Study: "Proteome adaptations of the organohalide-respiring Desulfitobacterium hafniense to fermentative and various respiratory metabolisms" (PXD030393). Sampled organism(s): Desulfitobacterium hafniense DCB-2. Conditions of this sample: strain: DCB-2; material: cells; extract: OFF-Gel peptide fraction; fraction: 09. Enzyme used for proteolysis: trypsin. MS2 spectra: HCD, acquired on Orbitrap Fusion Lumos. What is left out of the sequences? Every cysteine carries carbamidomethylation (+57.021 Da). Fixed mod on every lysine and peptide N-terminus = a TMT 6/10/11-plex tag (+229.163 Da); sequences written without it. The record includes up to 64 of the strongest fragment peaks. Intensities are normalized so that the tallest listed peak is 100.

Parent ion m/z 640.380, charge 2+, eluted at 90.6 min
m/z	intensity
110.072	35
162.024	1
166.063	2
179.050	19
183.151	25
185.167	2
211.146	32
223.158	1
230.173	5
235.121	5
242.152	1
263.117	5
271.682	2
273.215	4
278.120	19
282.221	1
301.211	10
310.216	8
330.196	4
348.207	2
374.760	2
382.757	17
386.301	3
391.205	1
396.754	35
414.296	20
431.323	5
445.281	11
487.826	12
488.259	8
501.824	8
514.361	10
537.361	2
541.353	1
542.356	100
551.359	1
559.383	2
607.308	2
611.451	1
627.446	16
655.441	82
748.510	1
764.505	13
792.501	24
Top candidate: ALQIHPLVC (confidence 99%)
Theoretical neutral mass: 1278.7321 Da | Share of listed intensity explained: 89% | Bond coverage: 8 of 8 | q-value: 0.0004 | Protein: DNA-directed RNA polymerase subunit beta' (rpoC, Q250N9) | Position in protein: 441-449 | Cleavage: one end was not made by the enzyme
Identified fragments:
110.072	35	H immonium
162.024	1	?
166.063	2	?
179.050	19	y1
183.151	25	int(PL-CO)
185.167	2	?
211.146	32	int(PL)
223.158	1	?
230.173	5	intact tag
235.121	5	int(HP)
242.152	1	int(LQ)
263.117	5	?
271.682	2	?
273.215	4	a1
278.120	19	y2
282.221	1	?
301.211	10	b1
310.216	8	int(PLV)
330.196	4	?
348.207	2	int(IHP)
374.760	2	?
382.757	17	?
386.301	3	a2
391.205	1	y3
396.754	35	b5 2+
414.296	20	b2
431.323	5	?
445.281	11	b6 2+
487.826	12	?
488.259	8	y4
501.824	8	b7 2+
514.361	10	a3
537.361	2	?
541.353	1	?
542.356	100	b3
551.359	1	b8 2+
559.383	2	?
607.308	2	?
611.451	1	?
627.446	16	a4
655.441	82	b4
748.510	1	?
764.505	13	a5
792.501	24	b5